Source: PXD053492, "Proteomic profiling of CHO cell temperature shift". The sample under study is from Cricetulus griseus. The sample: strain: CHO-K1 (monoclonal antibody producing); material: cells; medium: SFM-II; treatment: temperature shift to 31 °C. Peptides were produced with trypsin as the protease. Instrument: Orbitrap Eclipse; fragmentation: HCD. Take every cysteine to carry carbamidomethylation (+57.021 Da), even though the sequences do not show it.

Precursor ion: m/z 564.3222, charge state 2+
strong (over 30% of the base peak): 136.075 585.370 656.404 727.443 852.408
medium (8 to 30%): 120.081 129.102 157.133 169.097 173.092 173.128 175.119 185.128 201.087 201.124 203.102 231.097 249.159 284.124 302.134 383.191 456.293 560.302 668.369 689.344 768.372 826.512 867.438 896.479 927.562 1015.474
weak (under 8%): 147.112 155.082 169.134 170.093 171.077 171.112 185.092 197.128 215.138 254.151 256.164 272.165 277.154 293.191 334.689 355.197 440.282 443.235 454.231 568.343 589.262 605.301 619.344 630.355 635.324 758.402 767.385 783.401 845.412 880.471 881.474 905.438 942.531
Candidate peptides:
1. AETVAAPITVR (prob. 99%)
Modified residues: none | Chemical formula: C49H86N14O16 | Mass error: -4.2 ppm | Matched intensity: 52% | Order taken from the database: A1-E2, P7-V10
Ion assignments: 175.119 y1 +R | 585.370 y5 | 293.191 y5++ | 656.404 y6 +A | 727.443 y7 +A | 826.512 y8 +V | 927.562 y9 +T | 201.087 b2 +AE | 302.134 b3 +T | 568.343 y5-NH3 | 284.124 b3-H2O | 383.191 b4-H2O | 454.231 b5-H2O | 173.092 a2 | 169.097 internal-AP | 171.112 internal-VA | 173.128 internal-TV-CO | 197.128 internal-IT-H2O | 201.124 internal-TV | 203.102 internal-ET-CO | 215.138 internal-IT | 231.097 internal-ET
Looks chimeric with: LYYEGLQDK (2+), giving 147.112 y1 | 277.154 b2 | 560.302 y5 | 689.344 y6 | 852.408 y7 | 1015.474 y8